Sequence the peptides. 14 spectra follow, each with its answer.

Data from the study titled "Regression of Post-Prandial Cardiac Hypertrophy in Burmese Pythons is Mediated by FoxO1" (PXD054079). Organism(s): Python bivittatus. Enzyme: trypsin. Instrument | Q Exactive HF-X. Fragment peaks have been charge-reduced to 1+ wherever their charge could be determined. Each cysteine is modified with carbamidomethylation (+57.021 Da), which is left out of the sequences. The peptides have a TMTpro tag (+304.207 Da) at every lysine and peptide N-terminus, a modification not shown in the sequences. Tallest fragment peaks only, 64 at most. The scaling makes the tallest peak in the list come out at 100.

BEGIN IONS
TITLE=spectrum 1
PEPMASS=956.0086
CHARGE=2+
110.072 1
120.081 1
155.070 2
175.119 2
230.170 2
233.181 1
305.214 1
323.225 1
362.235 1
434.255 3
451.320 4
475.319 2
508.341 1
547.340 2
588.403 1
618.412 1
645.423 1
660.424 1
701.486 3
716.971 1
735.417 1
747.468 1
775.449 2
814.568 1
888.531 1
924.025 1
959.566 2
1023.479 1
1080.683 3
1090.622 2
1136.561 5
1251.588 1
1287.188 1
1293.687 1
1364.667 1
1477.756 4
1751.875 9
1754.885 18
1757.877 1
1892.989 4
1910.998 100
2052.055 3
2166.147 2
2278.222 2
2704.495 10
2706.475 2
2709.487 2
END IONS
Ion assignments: 120.081 is imm. F, 175.119 is y1+, 305.214 is tag ion, 434.255 is b1+, 547.340 is b2+, 660.424 is b3+, 775.449 is b4+, 888.531 is b5+, 959.566 is b6+, 1023.479 is y8+, 1090.622 is b7+, 1136.561 is y9+, 1251.588 is y10+, 1364.667 is y11+, 1477.756 is y12+, 1910.998 is parent+
Proposed peptide: ELLDLAMQNAWFR [0.90]
Modified residues: only the fixed ones
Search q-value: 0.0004

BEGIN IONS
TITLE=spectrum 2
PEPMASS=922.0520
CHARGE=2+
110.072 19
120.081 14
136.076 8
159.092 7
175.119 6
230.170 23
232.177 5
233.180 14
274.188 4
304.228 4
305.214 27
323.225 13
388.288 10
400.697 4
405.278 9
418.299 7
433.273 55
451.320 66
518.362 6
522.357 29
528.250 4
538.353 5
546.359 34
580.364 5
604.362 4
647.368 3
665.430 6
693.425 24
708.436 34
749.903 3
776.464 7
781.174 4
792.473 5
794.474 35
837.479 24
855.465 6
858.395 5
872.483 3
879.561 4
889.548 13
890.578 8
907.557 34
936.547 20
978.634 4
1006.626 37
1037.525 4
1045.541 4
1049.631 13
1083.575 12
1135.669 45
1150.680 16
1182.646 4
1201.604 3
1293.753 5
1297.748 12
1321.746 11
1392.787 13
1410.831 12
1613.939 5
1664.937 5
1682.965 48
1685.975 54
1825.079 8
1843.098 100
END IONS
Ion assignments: 120.081 is imm. F, 159.092 is imm. W, 305.214 is tag ion, 405.278 is a1+, 433.273 is b1+, 451.320 is y1+, 518.362 is a2+, 522.357 is y2+, 546.359 is b2+, 665.430 is a3+, 693.425 is b3+, 708.436 is y3+, 776.464 is b4-H2O+, 794.474 is b4+, 837.479 is y4+, 879.561 is a5+, 889.548 is b5-H2O+, 907.557 is b5+, 936.547 is y5+, 978.634 is a6+, 1006.626 is b6+, 1049.631 is y6+, 1135.669 is b7+, 1150.680 is y7+, 1293.753 is a8+, 1297.748 is y8+, 1321.746 is b8+, 1392.787 is b9+, 1410.831 is y9+, 1843.098 is parent+
Proposed peptide: QLFTLVEWAK [0.99]
Modified residues: only the fixed ones
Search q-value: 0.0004

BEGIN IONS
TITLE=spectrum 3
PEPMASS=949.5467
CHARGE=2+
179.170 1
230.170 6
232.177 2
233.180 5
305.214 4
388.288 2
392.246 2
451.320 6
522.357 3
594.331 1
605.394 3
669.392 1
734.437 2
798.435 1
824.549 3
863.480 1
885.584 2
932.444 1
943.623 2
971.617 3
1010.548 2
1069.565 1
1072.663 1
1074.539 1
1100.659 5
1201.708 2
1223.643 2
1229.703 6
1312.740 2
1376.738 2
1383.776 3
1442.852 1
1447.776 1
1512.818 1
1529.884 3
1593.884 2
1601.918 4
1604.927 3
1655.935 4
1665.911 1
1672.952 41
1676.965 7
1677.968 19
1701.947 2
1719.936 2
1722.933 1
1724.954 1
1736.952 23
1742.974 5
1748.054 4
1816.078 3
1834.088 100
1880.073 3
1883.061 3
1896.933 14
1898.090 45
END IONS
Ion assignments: 305.214 is tag ion, 392.246 is b1+, 451.320 is y1+, 522.357 is y2+, 605.394 is y3-CH4SO+, 669.392 is y3+, 734.437 is y4-CH4SO+, 798.435 is y4+, 824.549 is b2+, 863.480 is y5-CH4SO+, 943.623 is a3+, 971.617 is b3+, 1010.548 is y6-CH4SO+, 1072.663 is a4+, 1074.539 is y6+, 1100.659 is b4+, 1201.708 is a5+, 1229.703 is b5+, 1312.740 is b6-CH4SO+, 1376.738 is b6+, 1383.776 is b7-CH4SO+, 1442.852 is y7-CH4SO+, 1447.776 is b7+, 1898.090 is parent+
Proposed peptide: SKFEEM[Oxidation]AK [0.90]
Modified residues: oxidation on M6
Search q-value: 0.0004

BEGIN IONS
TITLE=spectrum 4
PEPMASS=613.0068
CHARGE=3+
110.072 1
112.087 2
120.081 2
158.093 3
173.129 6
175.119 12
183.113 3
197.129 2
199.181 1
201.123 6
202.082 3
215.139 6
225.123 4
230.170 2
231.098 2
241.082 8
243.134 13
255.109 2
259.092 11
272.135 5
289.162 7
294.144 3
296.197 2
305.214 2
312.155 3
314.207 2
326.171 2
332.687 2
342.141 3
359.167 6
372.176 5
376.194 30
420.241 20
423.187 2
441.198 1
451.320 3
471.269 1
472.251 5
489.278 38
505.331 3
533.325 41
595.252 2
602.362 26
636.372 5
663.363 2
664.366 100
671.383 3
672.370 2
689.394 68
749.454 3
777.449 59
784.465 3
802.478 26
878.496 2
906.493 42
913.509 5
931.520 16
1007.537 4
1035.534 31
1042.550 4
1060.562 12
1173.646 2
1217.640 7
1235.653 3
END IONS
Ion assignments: 112.087 is imm. R-NH3, 158.093 is y1-NH3+, 173.129 is internal LS-CO, 175.119 is y1+, 183.113 is internal LS-H2O, 201.123 is internal LS, 202.082 is internal SN, 215.139 is internal LE-CO, 225.123 is internal LE-H2O, 231.098 is internal EE-CO, 241.082 is internal EE-H2O, 243.134 is internal LE, 259.092 is internal EE, 272.135 is y2-NH3+, 289.162 is y2+, 296.197 is internal LSL-H2O, 305.214 is tag ion, 314.207 is internal LSL, 359.167 is y3-NH3+, 372.176 is internal LEE, 376.194 is y3+, 420.241 is b1+, 471.269 is y4-H2O+, 472.251 is y4-NH3+, 489.278 is y4+, 505.331 is a2+, 533.325 is b2+, 602.362 is y5+, 636.372 is a3+, 664.366 is b3+, 671.383 is y6-H2O+, 672.370 is y6-NH3+, 689.394 is y6+, 749.454 is a4+, 777.449 is b4+, 784.465 is y7-H2O+, 802.478 is y7+, 878.496 is a5+, 906.493 is b5+, 913.509 is y8-H2O+, 931.520 is y8+, 1007.537 is a6+, 1035.534 is b6+, 1042.550 is y9-H2O+, 1060.562 is y9+, 1173.646 is y10+, 1217.640 is b8-H2O+, 1235.653 is b8+
Proposed peptide: DIMLEELSLLSNR [0.99]
Modified residues: only the fixed ones
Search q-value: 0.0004

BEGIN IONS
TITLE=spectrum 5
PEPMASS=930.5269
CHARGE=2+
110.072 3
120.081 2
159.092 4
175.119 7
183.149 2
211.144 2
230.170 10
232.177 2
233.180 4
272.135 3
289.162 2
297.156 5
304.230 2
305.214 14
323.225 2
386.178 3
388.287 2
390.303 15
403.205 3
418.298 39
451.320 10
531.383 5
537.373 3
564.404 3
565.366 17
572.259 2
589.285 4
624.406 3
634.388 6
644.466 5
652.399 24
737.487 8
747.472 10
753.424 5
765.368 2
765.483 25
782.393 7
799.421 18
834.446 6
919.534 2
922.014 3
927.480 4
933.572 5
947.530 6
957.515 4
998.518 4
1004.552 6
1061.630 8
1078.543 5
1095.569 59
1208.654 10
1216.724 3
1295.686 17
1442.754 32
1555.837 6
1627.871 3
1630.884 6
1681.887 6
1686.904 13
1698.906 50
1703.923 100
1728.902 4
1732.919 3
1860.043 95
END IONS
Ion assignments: 120.081 is imm. F, 159.092 is imm. W, 175.119 is y1+, 183.149 is internal LP-CO, 211.144 is internal LP, 272.135 is y2-NH3+, 289.162 is y2+, 297.156 is internal PAQ, 305.214 is tag ion, 386.178 is y3-NH3+, 390.303 is a1+, 403.205 is y3+, 418.298 is b1+, 537.373 is a2+, 565.366 is b2+, 572.259 is y4-NH3+, 589.285 is y4+, 624.406 is a3+, 634.388 is b3-H2O+, 652.399 is b3+, 737.487 is a4+, 747.472 is b4-H2O+, 765.483 is b4+, 782.393 is y6-NH3+, 799.421 is y6+, 922.014 is parent-NH3++, 927.480 is y7+, 933.572 is b6+, 998.518 is y8+, 1061.630 is b7+, 1078.543 is y9-NH3+, 1095.569 is y9+, 1208.654 is y10+, 1295.686 is y11+, 1442.754 is y12+, 1860.043 is parent+
Proposed peptide: LFSLPAQPLWNNR [0.99]
Modified residues: only the fixed ones
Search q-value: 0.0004

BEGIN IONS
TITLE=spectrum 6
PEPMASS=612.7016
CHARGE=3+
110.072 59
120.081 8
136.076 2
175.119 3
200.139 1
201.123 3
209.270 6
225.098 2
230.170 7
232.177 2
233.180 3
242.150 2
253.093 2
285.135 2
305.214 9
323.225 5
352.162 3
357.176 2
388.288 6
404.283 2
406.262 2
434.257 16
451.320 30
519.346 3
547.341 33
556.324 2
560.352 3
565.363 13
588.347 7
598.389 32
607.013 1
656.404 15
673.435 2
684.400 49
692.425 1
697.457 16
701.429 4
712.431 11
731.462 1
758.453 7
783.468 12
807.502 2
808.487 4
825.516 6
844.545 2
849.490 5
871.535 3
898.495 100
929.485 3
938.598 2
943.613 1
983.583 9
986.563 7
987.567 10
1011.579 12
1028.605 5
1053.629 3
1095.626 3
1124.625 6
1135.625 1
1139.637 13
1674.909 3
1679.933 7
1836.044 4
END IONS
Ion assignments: 110.072 is imm. H, 120.081 is imm. F, 242.150 is internal IQ, 305.214 is tag ion, 352.162 is internal HVD, 357.176 is internal DIQ, 406.262 is a1+, 434.257 is b1+, 451.320 is y1+, 519.346 is a2+, 547.341 is b2+, 598.389 is y2+, 656.404 is a3+, 684.400 is b3+, 697.457 is y3+, 783.468 is b4+, 807.502 is y4-H2O+, 808.487 is y4-NH3+, 825.516 is y4+, 898.495 is b5+, 938.598 is y5+, 983.583 is a6+, 1011.579 is b6+, 1053.629 is y6+, 1139.637 is b7+
Proposed peptide: EIHVDIQVFK [0.99]
Modified residues: only the fixed ones
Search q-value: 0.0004

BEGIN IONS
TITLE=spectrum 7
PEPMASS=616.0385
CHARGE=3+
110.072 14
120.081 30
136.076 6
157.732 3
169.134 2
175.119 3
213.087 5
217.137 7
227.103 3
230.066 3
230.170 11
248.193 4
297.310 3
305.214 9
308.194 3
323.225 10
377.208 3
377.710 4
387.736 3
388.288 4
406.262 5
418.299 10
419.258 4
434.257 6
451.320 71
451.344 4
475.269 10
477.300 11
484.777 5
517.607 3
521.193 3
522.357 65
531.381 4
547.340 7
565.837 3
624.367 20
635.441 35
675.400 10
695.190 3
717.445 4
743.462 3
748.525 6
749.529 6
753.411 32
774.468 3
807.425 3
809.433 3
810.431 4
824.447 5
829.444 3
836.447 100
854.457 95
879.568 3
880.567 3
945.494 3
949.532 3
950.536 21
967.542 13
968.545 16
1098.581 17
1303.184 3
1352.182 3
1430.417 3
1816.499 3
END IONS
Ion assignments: 120.081 is imm. F, 305.214 is tag ion, 406.262 is b1+, 451.320 is y1+, 477.300 is b2+, 522.357 is y2+, 624.367 is b3+, 635.441 is y3+, 748.525 is y4+, 753.411 is b4+, 836.447 is b5-H2O+, 854.457 is b5+, 879.568 is y5+, 949.532 is b6-H2O+, 967.542 is b6+, 968.545 is b6+ isotope, 1098.581 is b7+
Proposed peptide: TAFETIMLLAK [0.99]
Modified residues: only the fixed ones
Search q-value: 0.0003

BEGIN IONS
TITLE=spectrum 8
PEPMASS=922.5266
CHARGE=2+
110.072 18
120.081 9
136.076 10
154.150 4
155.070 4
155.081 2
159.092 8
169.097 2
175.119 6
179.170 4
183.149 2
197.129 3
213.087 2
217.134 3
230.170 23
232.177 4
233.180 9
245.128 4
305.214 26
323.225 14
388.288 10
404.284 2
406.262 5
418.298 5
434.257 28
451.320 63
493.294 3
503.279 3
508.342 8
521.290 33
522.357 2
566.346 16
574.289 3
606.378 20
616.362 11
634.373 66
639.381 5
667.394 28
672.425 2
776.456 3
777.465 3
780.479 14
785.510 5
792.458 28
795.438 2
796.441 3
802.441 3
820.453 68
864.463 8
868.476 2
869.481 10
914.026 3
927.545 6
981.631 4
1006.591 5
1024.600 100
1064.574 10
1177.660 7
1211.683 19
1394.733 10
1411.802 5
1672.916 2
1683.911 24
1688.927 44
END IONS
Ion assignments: 120.081 is imm. F, 159.092 is imm. W, 217.134 is internal PF-CO, 245.128 is internal PF, 305.214 is tag ion, 406.262 is a1+, 434.257 is b1+, 451.320 is y1+, 493.294 is a2+, 503.279 is b2-H2O+, 521.290 is b2+, 566.346 is y2+, 574.289 is internal PFLTD, 606.378 is a3+, 616.362 is b3-H2O+, 634.373 is b3+, 667.394 is y3+, 780.479 is y4+, 792.458 is a4+, 802.441 is b4-H2O+, 820.453 is b4+, 927.545 is y5+, 1006.591 is y6-H2O+, 1024.600 is y6+, 1064.574 is b6+, 1177.660 is b7+
Proposed peptide: ESLWPFLTDK [0.99]
Modified residues: only the fixed ones
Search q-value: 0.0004

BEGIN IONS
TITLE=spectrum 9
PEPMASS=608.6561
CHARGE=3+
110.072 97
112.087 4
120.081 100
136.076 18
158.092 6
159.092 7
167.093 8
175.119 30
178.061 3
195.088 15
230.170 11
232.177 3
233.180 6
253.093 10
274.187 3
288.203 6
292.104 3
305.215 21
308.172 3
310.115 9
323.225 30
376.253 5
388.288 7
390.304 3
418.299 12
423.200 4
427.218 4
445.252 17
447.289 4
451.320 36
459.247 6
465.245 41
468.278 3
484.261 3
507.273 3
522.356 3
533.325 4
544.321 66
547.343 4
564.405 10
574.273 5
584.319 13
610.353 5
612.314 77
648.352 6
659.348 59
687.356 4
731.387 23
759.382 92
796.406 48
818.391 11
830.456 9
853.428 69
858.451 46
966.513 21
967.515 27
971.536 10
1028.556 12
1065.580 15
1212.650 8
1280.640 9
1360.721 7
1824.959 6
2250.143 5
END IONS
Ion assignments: 110.072 is imm. H, 112.087 is imm. R-NH3, 120.081 is imm. F, 158.092 is y1-NH3+, 167.093 is internal GH-CO, 175.119 is y1+, 195.088 is internal GH, 253.093 is internal HD, 274.187 is y2+, 305.215 is tag ion, 308.172 is internal LGH, 310.115 is internal GHD, 423.200 is internal LGHD, 427.218 is y8++, 445.252 is y4+, 465.245 is b1+, 544.321 is y5+, 584.319 is a2+, 612.314 is b2+, 659.348 is y6+, 731.387 is a3+, 759.382 is b3+, 796.406 is y7+, 830.456 is a4+, 853.428 is y8+, 858.451 is b4+, 966.513 is y9+, 971.536 is b5+, 1028.556 is b6+, 1065.580 is y10+, 1212.650 is y11+, 1280.640 is b8+
Proposed peptide: CFFVLGHDVGNVR [0.99]
Modified residues: only the fixed ones
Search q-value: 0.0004

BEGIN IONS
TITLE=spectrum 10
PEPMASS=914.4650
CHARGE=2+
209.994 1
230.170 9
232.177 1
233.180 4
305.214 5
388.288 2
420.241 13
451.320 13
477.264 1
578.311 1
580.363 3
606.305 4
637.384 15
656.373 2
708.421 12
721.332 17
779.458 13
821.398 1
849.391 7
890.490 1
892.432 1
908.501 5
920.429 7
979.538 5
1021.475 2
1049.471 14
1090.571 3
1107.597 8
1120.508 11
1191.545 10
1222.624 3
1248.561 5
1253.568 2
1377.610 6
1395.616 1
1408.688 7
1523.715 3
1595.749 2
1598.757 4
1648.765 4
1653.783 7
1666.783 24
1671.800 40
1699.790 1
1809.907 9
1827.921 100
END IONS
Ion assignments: 305.214 is tag ion, 420.241 is b1+, 451.320 is y1+, 477.264 is b2+, 578.311 is a3+, 580.363 is y2+, 606.305 is b3+, 637.384 is y3+, 708.421 is y4+, 721.332 is b4+, 779.458 is y5+, 821.398 is a5+, 849.391 is b5+, 890.490 is y6-H2O+, 892.432 is a6+, 908.501 is y6+, 920.429 is b6+, 979.538 is y7+, 1021.475 is a7+, 1049.471 is b7+, 1090.571 is y8-NH3+, 1107.597 is y8+, 1120.508 is b8+, 1191.545 is b9+, 1222.624 is y9+, 1248.561 is b10+, 1377.610 is b11+, 1408.688 is y11+, 1827.921 is parent+
Proposed peptide: DGEDQAEAAGEK [0.99]
Modified residues: only the fixed ones
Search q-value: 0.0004

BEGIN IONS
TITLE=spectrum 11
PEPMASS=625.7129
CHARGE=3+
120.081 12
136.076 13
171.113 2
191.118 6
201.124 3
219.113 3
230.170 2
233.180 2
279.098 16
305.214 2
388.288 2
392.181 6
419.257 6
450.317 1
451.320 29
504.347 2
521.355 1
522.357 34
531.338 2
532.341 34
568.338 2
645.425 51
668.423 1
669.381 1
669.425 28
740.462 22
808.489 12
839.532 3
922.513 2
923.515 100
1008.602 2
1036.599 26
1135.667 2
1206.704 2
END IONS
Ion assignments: 120.081 is imm. F, 136.076 is imm. Y, 171.113 is internal VA, 191.118 is internal AF-CO, 219.113 is internal AF, 279.098 is internal YD, 305.214 is tag ion, 392.181 is internal LYD, 419.257 is b1+, 451.320 is y1+, 504.347 is a2+, 522.357 is y2+, 532.341 is b2+, 645.425 is b3+, 669.425 is y3+, 740.462 is y4+, 808.489 is b4+, 839.532 is y5+, 923.515 is b5+, 1008.602 is a6+, 1036.599 is b6+, 1135.667 is b7+, 1206.704 is b8+
Proposed peptide: NILYDLVAFAK [0.99]
Modified residues: only the fixed ones
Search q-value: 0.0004

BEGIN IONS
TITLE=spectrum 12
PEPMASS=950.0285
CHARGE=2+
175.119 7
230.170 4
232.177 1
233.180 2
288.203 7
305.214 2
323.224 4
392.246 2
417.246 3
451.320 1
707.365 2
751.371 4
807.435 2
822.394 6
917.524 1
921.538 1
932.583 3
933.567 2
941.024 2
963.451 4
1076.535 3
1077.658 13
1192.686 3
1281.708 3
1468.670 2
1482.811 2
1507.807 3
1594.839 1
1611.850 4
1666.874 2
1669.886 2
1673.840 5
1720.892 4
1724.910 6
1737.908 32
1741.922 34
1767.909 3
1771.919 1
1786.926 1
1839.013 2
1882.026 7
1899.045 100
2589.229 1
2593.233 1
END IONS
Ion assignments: 175.119 is y1+, 288.203 is y2+, 305.214 is tag ion, 392.246 is b1+, 417.246 is y3+, 707.365 is b3+, 822.394 is b4+, 941.024 is parent-H2O++, 1077.658 is y6+, 1192.686 is y7+, 1482.811 is b7+, 1507.807 is y9+, 1611.850 is b8+, 1899.045 is parent+
Proposed peptide: SWEDKVEELR [0.99]
Modified residues: only the fixed ones
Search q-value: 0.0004

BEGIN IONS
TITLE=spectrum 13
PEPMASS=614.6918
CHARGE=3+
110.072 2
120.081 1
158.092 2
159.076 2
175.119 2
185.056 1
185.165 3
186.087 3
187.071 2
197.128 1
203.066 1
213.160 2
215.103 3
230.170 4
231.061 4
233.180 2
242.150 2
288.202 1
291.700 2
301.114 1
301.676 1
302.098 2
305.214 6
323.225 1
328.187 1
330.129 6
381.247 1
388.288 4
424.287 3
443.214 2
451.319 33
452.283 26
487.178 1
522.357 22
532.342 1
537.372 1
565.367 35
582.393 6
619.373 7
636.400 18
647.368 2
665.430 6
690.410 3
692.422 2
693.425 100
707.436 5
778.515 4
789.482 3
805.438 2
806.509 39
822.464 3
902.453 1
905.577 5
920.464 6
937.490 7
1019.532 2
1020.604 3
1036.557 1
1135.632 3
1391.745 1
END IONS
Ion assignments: 120.081 is imm. F, 158.092 is internal AN-CO, 159.076 is internal DA-CO, 185.165 is internal IV-CO, 186.087 is internal AN, 187.071 is internal DA, 203.066 is internal DD-CO, 213.160 is internal IV, 215.103 is internal VD, 231.061 is internal DD, 242.150 is internal LQ, 301.114 is internal DAN, 302.098 is internal DDA, 305.214 is tag ion, 328.187 is internal IVD, 330.129 is internal VDD, 424.287 is a1+, 443.214 is internal IVDD, 451.319 is y1+, 452.283 is b1+, 522.357 is y2+, 537.372 is a2+, 565.367 is b2+, 619.373 is y3-NH3+, 636.400 is y3+, 665.430 is a3+, 690.410 is y4-NH3+, 693.425 is b3+, 707.436 is y4+, 778.515 is a4+, 789.482 is b4-NH3+, 805.438 is y5-NH3+, 806.509 is b4+, 822.464 is y5+, 905.577 is b5+, 920.464 is y6-NH3+, 937.490 is y6+, 1019.532 is y7-NH3+, 1020.604 is b6+, 1036.557 is y7+, 1135.632 is b7+, 1391.745 is b10+
Proposed peptide: FLQIVDDANAK [0.99]
Modified residues: only the fixed ones
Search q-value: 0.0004

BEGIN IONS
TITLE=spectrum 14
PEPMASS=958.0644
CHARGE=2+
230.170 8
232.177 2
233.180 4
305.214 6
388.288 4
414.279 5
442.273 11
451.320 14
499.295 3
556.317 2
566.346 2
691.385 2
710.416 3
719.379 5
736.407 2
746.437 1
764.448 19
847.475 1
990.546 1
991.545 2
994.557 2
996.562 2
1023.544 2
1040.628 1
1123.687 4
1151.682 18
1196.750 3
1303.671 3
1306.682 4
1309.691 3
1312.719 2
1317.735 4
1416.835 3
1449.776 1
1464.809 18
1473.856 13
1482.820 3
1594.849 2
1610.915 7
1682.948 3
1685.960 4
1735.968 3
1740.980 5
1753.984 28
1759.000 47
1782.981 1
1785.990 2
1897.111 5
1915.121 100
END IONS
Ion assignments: 305.214 is tag ion, 414.279 is a1+, 442.273 is b1+, 451.320 is y1+, 499.295 is b2+, 556.317 is b3+, 566.346 is y2+, 691.385 is a4+, 710.416 is internal GGYK, 719.379 is b4+, 746.437 is y4-H2O+, 764.448 is y4+, 1123.687 is a5+, 1151.682 is b5+, 1196.750 is y5+, 1416.835 is y7+, 1464.809 is b8+, 1473.856 is y8+, 1915.121 is parent+
Proposed peptide: HGGYKPTDK [0.99]
Modified residues: only the fixed ones
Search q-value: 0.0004